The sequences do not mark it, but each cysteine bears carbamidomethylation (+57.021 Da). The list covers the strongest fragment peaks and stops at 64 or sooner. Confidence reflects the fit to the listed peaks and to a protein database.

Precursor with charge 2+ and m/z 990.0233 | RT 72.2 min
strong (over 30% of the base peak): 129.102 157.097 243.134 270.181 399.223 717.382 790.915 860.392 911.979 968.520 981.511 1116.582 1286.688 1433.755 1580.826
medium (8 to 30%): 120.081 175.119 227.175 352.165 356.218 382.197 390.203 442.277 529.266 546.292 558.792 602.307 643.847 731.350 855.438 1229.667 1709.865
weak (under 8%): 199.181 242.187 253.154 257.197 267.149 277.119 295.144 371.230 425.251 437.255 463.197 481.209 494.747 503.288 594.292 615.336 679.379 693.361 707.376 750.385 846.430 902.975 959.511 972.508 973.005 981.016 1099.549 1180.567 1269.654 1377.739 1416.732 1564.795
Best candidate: (+43.01)-ILEFFGLKKEECPAVR - 99%
Modifications: carbamylation on the N-terminus
Formula: C90H143N23O25S
Theoretical neutral mass: 1978.0346 Da
Share of listed intensity explained: 88%
Backbone bonds with an ion: 13 of 15
Protein match: Protein disulfide-isomerase (P4HB, P07237)
Position in protein: 301-316
Organism: Homo sapiens
Stretches of unproven order: P13-V15
Ions assigned: 120.081 [immonium F], 129.102 [a1], 157.097 [b1], 175.119 [y1], 242.187 [a2], 243.134 [internal LE], 257.197 [internal KK], 267.149 [internal FF-CO], 270.181 [b2], 277.119 [internal EF], 295.144 [internal FF], 352.165 [internal FFG], 371.230 [a3], 390.203 [internal LEF], 399.223 [b3], 425.251 [y4-NH3], 442.277 [y4], 481.209 [internal EFFG], 494.747 [y8++], 546.292 [b4], 558.792 [y9++], 602.307 [y5], 615.336 [y10++], 643.847 [y11++], 693.361 [b5], 717.382 [y12++], 731.350 [y6], 750.385 [b6], 790.915 [y13++], 846.430 [y14-H2O++], 855.438 [y14++], 860.392 [y7], 902.975 [b15++], 911.979 [y15++], 981.016 [p-H2O++], 981.511 [p-NH3++], 1099.549 [y9-NH3], 1116.582 [y9], 1229.667 [y10], 1269.654 [y11-NH3], 1286.688 [y11], 1377.739 [b11], 1416.732 [y12-NH3], 1433.755 [y12], 1580.826 [y13], 1709.865 [y14]

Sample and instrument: The material is from Homo sapiens. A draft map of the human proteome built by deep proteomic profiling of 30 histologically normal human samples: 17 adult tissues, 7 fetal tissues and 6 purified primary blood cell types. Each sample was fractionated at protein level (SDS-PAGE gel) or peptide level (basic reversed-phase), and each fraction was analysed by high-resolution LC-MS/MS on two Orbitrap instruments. The sample was digested using trypsin. Fragmented using HCD.